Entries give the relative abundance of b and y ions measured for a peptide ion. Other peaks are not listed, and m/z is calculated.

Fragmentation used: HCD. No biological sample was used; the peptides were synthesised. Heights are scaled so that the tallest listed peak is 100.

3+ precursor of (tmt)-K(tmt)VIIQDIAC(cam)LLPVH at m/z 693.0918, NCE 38
156.077 100 y1
255.145 7 y2
294.218 3 b1++
343.752 7 b2++
352.198 37 y3
400.294 16 b3++
456.836 9 b4++
465.282 4 y4
520.865 9 b5++
578.379 90 b6++
587.428 3 b1
634.921 42 b7++
670.439 69 b8++
686.497 3 b2
750.455 47 b9++
799.581 5 b3
806.997 11 b10++
809.434 1 y7
863.539 2 b11++
912.665 3 b4
1040.723 2 b5
1155.750 5 b6
1268.834 2 b7
1339.871 4 b8

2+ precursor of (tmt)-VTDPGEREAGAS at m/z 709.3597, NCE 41
329.239 9 b1
430.286 5 b2
545.313 60 b3
590.289 6 y6
642.366 1 b4
699.387 6 b5
776.353 1 y8
828.430 5 b6
873.406 100 y9
1089.481 2 y11

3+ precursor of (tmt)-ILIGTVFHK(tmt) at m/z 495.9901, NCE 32
257.171 100 y2++
330.705 53 y3++
343.254 10 b1
376.276 87 y1
380.239 7 y4++
430.763 3 y5++
456.338 23 b2
459.274 3 y6++
513.335 98 y2
515.816 2 y7++
555.847 4 b8++
569.422 20 b3
572.358 4 y8++
626.444 26 b4
660.403 48 y3
727.492 60 b5
759.471 4 y4
826.560 36 b6
917.541 3 y6
973.628 17 b7

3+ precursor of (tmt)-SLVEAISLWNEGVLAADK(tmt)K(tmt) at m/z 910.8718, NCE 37
317.202 27 b1
367.270 96 y2++
376.276 29 y1
424.784 7 y3++
430.286 37 b2
460.302 12 y4++
495.821 21 y5++
529.355 43 b3
552.363 33 y6++
601.897 11 y7++
630.408 40 y8++
658.397 68 b4
694.929 15 y9++
729.434 100 b5
733.534 57 y2
751.951 19 y10++
842.518 83 b6
844.990 27 y11++
848.561 27 y3
901.532 15 y12++
919.598 49 y4
929.551 69 b7
945.048 19 y13++
990.635 64 y5
1001.591 8 y14++
1037.109 11 y15++
1042.635 37 b8
1101.630 11 y16++
1103.719 64 y6
1151.165 4 y17++
1178.170 4 b18++
1202.787 8 y7
1207.707 4 y18++
1228.714 15 b9
1259.809 31 y8
1342.757 7 b10
1388.851 13 y9
1471.799 7 b11
1502.894 17 y10
1528.821 5 b12
1627.889 4 b13
1688.974 9 y11
1740.973 1 b14
1889.090 3 y13
1998.074 3 b17

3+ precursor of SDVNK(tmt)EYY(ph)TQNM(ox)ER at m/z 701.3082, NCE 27
175.119 37 y1
203.066 42 b2
302.135 29 b3
304.162 20 y2
387.221 58 b5++
397.677 17 y6++
416.178 19 b4
451.197 21 y3
451.743 49 b6++
533.274 22 b7++
565.240 43 y4
600.723 45 y8++
773.435 34 b5
794.346 88 y6
843.873 28 y10++
900.895 45 y11++
1037.376 100 y7
1200.439 45 y8

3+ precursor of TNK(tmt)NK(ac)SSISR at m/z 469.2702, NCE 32
175.119 8 y1
216.098 13 b2
262.151 8 y2
287.182 9 b3++
344.203 2 b4++
360.206 5 y6++
375.235 7 y3
417.227 4 y7++
429.256 19 b5++
462.267 39 y4
472.772 2 b6++
549.299 100 y5
573.356 10 b3
595.856 37 y8++
652.878 9 y9++
687.399 19 b4
719.405 14 y6
833.448 11 y7

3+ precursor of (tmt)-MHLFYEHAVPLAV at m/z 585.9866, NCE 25
118.086 17 y1
189.123 19 y2
399.260 11 y4
498.270 1 b2
594.297 11 b7++
611.354 1 b3
629.816 38 b8++
679.350 100 b9++
727.876 6 b10++
784.418 40 b11++
819.937 27 b12++
1050.528 2 b6
1357.693 2 b9

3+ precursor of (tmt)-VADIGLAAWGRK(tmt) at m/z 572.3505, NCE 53
329.239 40 b1
376.276 40 y1
388.242 1 y4++
400.276 19 b2
515.303 100 b3
589.398 2 y3
600.874 2 y9++
628.387 12 b4
685.408 48 b5
775.478 1 y4
798.492 9 b6
846.515 2 y5
869.529 4 b7
917.552 2 y6
1087.657 3 y8

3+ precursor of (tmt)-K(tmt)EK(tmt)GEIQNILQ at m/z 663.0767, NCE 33
147.076 31 y1
260.160 22 y2
537.368 1 b3++
630.400 9 b5++
686.942 7 b6++
750.971 15 b7++
807.993 100 b8++
864.535 40 b9++
921.077 15 b10++

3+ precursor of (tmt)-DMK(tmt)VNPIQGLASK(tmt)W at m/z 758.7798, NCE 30
345.197 27 b1
466.786 18 b4++
509.798 9 y7++
523.807 91 b5++
572.333 45 b6++
614.866 45 y9++
628.875 100 b7++
649.387 27 y3
692.905 73 b8++
720.424 36 y4
721.422 45 y11++
777.958 36 b10++
813.476 27 b11++
833.496 9 b3
890.530 36 y6
1018.588 36 y7
1046.607 9 b5
1228.725 9 y9

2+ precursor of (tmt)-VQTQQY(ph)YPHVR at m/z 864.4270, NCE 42
175.119 100 y1
274.187 22 y2
329.239 61 b1
411.246 6 y3
457.297 33 b2
508.299 44 y4
558.345 16 b3
671.362 13 y5
686.403 21 b4
814.462 29 b5
914.392 7 y6
1057.492 10 b6
1220.555 11 b7
1553.735 6 b10

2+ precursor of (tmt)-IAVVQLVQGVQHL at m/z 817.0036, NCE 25
269.161 50 y2
343.254 14 b1
397.219 18 y3
414.291 8 b2
496.288 3 y4
513.360 12 b3
553.309 16 y5
612.428 10 b4
681.368 9 y6
740.487 11 b5
751.456 100 b12++
780.436 5 y7
853.571 19 b6
893.520 3 y8
952.639 27 b7
1021.579 5 y9
1080.698 12 b8
1120.647 5 y10
1137.719 8 b9
1219.716 3 y11
1236.788 20 b10
1290.753 8 y12
1364.846 23 b11

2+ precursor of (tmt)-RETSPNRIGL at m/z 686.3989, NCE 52
132.102 61 y1
189.123 57 y2
386.271 100 b1
400.727 11 b5++
457.748 61 b6++
458.309 20 y4
515.314 26 b2
535.799 20 b7++
572.352 24 y5
616.362 17 b3
620.852 11 b9++
669.404 52 y6
703.394 28 b4
756.436 20 y7
800.446 20 b5
857.484 28 y8
914.489 93 b6
986.527 17 y9

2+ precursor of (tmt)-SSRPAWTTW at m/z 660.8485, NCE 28
205.097 47 y1
306.145 53 y2
364.716 11 b5++
457.756 20 b6++
508.280 27 b7++
558.804 100 b8++
560.335 32 b3
728.425 8 b5
761.362 19 y6
914.505 12 b6
1116.600 14 b8